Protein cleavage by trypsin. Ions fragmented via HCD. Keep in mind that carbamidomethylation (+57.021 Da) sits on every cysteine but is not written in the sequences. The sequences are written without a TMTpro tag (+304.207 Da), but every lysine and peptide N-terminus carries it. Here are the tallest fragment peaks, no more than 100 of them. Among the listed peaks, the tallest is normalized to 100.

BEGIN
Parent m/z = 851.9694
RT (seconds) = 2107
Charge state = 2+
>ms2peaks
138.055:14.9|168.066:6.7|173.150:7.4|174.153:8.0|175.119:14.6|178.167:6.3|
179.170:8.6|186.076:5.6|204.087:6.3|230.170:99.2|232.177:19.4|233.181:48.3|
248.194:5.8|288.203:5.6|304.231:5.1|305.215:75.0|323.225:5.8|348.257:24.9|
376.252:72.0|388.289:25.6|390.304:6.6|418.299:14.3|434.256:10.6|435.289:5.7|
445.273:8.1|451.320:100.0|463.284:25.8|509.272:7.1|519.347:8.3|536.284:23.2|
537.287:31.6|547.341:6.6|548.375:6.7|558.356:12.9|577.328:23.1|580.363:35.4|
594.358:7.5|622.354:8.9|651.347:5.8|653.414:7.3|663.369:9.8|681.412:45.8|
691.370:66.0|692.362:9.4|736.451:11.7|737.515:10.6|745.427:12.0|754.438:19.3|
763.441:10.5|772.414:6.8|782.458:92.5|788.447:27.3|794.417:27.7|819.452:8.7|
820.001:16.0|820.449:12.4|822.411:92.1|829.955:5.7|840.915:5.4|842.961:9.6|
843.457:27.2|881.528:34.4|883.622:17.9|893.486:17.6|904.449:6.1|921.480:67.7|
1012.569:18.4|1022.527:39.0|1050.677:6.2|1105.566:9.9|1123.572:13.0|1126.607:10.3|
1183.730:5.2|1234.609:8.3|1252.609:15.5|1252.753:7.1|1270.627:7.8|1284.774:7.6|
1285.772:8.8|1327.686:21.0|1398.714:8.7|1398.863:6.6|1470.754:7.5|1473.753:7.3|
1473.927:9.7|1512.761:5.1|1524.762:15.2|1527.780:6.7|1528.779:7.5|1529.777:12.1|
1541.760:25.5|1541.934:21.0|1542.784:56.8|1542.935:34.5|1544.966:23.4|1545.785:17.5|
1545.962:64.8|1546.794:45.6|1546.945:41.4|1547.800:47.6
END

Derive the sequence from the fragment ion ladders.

With m/z 851.9694 and charge 2+, the precursor has a neutral mass of 1701.924 Da.

y ladder, read from the C-terminal end, beginning with water plus a proton (19.018):
y1 451.320: +432.302 = K(+304.21)
y2 580.363: +129.043 = E
y3 681.412: +101.049 = T
y4 782.458: +101.046 = T
y5 881.528: +99.070 = V
y6 1012.569: +131.041 = M
y7 1126.607: +114.038 = N
y9 1327.686: +201.079 = a mass that would fit N + S
Step from the last y ion to MH+: 375.25 = A with the terminal +304.21

With a proton (1.007) as the starting point, the b ladder from the N-terminus reads:
b1 376.252: +375.245 = A with the terminal +304.21
b2 463.284: +87.032 = S
b3 577.328: +114.044 = N
b4 691.370: +114.042 = N
b5 822.411: +131.041 = M
b6 921.480: +99.069 = V
b7 1022.527: +101.047 = T
b8 1123.572: +101.045 = T
b9 1252.609: +129.037 = E
Subtracting water and the last b ion from MH+: 432.31 = K(+304.21)

The spectrum matches ASNNMVTTEK, whose calculated mass is 1701.922 Da.

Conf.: 99%
What each peak is:
451.320  y1
580.363  y2
681.412  y3
782.458  y4
881.528  y5
1012.569  y6
1126.607  y7
1327.686  y9
376.252  b1
463.284  b2
577.328  b3
691.370  b4
822.411  b5
921.480  b6
1022.527  b7
1123.572  b8
1252.609  b9
445.273  b2-H2O
904.449  b6-NH3
1105.566  b8-H2O
1234.609  b9-H2O
348.257  a1
435.289  a2
794.417  a5
893.486  a6
842.961  precursor-H2O++
843.457  precursor-NH3++
305.215  intact tag